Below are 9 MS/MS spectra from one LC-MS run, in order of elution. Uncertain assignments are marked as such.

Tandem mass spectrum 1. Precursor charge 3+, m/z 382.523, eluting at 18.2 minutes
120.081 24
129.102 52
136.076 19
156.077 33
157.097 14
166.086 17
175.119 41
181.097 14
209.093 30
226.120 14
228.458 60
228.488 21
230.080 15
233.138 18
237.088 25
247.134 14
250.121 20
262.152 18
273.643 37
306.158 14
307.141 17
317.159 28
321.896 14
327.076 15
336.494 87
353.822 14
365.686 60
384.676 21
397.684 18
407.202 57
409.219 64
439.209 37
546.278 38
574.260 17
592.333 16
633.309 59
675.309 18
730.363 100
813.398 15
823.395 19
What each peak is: y1 +R 175.12, y2 +M 306.16, y4 +MH 574.26, y5 +T 675.31, b2-H2O 226.12
Candidates, best first:
#1 KDNLTMHMR	90%
Protein match: Zinc finger protein 64 (ZFP64, Q9NTW7)
Further peaks fit a co-eluting peptide: NGVM[Oxidation]PSHFSR/3 at m/z 383.18, with y2 262.15, y3 409.22, y4 546.28, y5 633.31, y6 730.36

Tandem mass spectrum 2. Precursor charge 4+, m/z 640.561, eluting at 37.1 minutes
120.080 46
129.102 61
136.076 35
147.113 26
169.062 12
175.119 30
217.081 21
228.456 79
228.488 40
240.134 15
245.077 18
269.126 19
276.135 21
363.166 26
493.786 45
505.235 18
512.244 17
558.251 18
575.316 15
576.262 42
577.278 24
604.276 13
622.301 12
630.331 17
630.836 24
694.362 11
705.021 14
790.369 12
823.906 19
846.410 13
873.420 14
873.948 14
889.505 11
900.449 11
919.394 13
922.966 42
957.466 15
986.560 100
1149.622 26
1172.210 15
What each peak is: y1 +K 147.11, y8 889.51, y9 +P 986.56, y9++ 493.79, y10 +Y 1149.62, y10++ 575.32, b6 576.26, b8 +VD 790.37, b9 +E 919.39, y1-H2O 129.10, y11-H2O++ 630.33, y11-NH3++ 630.84, b2-H2O 240.13, b6-H2O 558.25, internal-ES 217.08, internal-DE 245.08, internal-FQ 276.14, internal-SFQ 363.17, internal-PSQQA 512.24, imm F 120.08, imm Y 136.08
Candidates, best first:
#1 EKGSSSVDEESFQYPSQQATVKK	90%
Protein match: HMG domain-containing protein 4 (HMGXB4, Q9UGU5)

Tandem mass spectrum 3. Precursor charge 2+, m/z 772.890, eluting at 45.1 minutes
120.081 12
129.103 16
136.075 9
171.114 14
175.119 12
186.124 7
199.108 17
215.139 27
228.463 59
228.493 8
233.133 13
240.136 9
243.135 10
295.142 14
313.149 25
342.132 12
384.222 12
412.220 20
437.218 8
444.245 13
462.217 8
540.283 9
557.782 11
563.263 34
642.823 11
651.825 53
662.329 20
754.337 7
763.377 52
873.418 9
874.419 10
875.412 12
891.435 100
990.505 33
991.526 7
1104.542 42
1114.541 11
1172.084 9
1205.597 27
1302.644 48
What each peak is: y1 +R 175.12, y4 +CSP 462.22, y5 +T 563.26, y6 +V 662.33, y7 +T 763.38, y8 +Q 891.44, y9 +V 990.51, y10 +N 1104.54, y11 +T 1205.60, y12 +P 1302.64, y12++ 651.83, b2 +LE 243.14, y8-H2O 873.42, y8-NH3 874.42, y8-H2O++ 437.22, y12-H2O++ 642.82, a2 215.14, internal-PT-CO 171.11, internal-PT 199.11, internal-PTN-H2O 295.14, internal-PTN 313.15, internal-PTNV 412.22
Candidates, best first:
#1 LEPTNVQTVTCSPR	99%
Protein match: Cell division control protein 6 homolog (CDC6, Q99741)

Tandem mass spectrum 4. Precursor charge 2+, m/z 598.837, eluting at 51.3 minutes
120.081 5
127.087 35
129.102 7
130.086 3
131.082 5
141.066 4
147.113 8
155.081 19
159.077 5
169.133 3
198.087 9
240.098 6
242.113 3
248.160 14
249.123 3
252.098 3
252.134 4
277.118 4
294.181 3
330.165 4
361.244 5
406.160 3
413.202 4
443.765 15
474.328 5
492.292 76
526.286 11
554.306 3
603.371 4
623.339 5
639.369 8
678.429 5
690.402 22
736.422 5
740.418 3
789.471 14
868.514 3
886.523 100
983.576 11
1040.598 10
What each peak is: y1 +K 147.11, y6 678.43, b2 +FE 277.12, b3 +E 406.16, y1-H2O 129.10, y1-NH3 130.09, a2 249.12, imm F 120.08
Candidates, best first:
#1 FEEIPIAHIK	90%
Protein match: Small ribosomal subunit protein uS11m (MRPS11, P82912)

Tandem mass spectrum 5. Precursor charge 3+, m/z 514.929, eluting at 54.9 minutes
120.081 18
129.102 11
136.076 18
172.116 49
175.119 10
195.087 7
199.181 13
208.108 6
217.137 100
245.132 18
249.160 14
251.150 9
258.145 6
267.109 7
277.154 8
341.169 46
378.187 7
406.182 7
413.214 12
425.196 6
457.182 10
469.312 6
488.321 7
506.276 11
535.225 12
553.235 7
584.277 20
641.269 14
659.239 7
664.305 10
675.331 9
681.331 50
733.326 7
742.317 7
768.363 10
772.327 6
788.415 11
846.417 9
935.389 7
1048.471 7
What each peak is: y1 +R 175.12, y3 +FC 425.20, y5 +SE 641.27, y6 +T 742.32, b5 469.31
Candidates, best first:
#1 KGAIVFNATSEFCR	90%
Protein match: U4/U6.U5 tri-snRNP-associated protein 1 (SART1, O43290)

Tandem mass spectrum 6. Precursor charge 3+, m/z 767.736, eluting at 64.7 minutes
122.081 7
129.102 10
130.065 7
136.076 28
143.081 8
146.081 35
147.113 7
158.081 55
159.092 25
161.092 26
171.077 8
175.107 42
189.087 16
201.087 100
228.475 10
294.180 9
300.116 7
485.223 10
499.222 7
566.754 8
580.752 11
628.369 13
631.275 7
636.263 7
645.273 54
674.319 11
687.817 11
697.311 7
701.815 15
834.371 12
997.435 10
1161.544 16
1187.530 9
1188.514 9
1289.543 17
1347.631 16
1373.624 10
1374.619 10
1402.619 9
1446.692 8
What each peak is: y1 +K 147.11, y6 628.37, y1-H2O 129.10, b7-H2O 636.26, b9-H2O 834.37
Candidates, best first:
#1 HCAPSGTPTGPEILAAAVPPSSLK	60%

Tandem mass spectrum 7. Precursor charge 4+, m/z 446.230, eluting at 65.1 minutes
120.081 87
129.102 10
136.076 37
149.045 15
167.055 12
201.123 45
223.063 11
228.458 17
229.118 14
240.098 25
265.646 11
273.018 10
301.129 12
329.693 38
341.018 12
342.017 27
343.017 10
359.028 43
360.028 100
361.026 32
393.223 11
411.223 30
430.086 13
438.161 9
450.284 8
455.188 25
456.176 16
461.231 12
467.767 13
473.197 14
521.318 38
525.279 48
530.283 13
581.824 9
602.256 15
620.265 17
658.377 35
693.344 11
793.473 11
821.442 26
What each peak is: y3 +FRK 450.28, y4 +A 521.32, y5 +H 658.38, y5++ 329.69, y6 +Y 821.44, y6++ 411.22, y7++ +I 467.77, y8++ +D 525.28, y9++ +L 581.82, b4 473.20, b5 +F 620.27, y1-H2O 129.10, b2-NH3 240.10, b4-H2O 455.19, b4-NH3 456.18, b5-H2O 602.26, internal-LD-CO 201.12, internal-LD 229.12, internal-YH 301.13, imm F 120.08, imm Y 136.08
Candidates, best first:
#1 QQTDFLDIYHAFRK	99%
Protein match: LETM1 domain-containing protein 1 (LETMD1, Q6P1Q0)

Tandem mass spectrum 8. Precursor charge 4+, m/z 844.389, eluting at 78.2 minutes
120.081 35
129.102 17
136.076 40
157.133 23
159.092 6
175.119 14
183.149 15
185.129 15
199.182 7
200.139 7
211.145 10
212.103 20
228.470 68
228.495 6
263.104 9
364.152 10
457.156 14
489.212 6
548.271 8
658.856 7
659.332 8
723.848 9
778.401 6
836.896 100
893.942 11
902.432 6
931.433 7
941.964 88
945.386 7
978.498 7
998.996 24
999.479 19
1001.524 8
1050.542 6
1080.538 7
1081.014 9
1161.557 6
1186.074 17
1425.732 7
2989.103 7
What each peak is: y1 +R 175.12, y11 1161.56, y12++ +R 659.33, y13++ +E 723.85, y15++ +PE 836.90, y17++ +PL 941.96, y18++ +N 999.00, y19++ +Y 1080.54, y21++ +PN 1186.07, b2 +AI 185.13, b5 +FDT 548.27, a2 157.13, internal-PL-CO 183.15, internal-PL 211.15, internal-PN 212.10, internal-FD 263.10, internal-FDT 364.15, internal-PDED 457.16, internal-PNYN 489.21, imm F 120.08, imm Y 136.08, imm W 159.09
Candidates, best first:
#1 AIFDTPDEDPNYNPLPEERPGGFAWGEGQR	90%
Protein match: Derlin-2 (DERL2, Q9GZP9)

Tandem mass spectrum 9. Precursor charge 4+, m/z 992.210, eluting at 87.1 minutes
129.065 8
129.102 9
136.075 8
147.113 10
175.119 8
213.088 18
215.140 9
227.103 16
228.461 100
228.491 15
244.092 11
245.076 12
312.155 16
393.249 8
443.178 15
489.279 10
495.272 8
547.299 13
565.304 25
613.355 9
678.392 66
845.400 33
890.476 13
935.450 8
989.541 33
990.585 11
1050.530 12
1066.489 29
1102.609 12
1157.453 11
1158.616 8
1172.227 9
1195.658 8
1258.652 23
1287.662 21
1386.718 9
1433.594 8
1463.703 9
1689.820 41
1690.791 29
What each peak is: y1 +K 147.11, y3 +FV 393.25, y8 1050.53, y12 1463.70, y14 +PE 1689.82, y14++ 845.40, y18++ 1066.49, b5 565.30, b6 +I 678.39, b8 +PD 890.48, b9 +V 989.54, b9++ 495.27, b10 +L 1102.61, y1-H2O 129.10, b5-H2O 547.30, internal-PD 213.09, internal-PE 227.10, internal-QD 244.09, internal-ED 245.08, internal-PDV 312.16, internal-PESE 443.18, imm Y 136.08
Candidates, best first:
#1 LHNSIIPDVLEEDEDDPESEPEGQDIDELYHFVK	90%
Protein match: E3 ubiquitin-protein ligase SHPRH (SHPRH, Q149N8)

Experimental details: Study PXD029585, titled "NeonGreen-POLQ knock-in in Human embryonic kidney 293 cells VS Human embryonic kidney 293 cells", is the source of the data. The sample under study is from Homo sapiens. Pull-down of endogenously NeonGreen-tagged DNA polymerase theta (Polθ) from nuclear extracts of HEK-293T knock-in cells to identify its binding partners, compared with the same beads incubated in extracts of untagged parental HEK cells. The study addresses how Polθ repairs DNA double-strand breaks in mitosis and interacts with homologous recombination proteins; three independent experiments were analysed. For digestion, trypsin was used. Acquisition details: instrument Orbitrap Exploris 480, fragmentation HCD.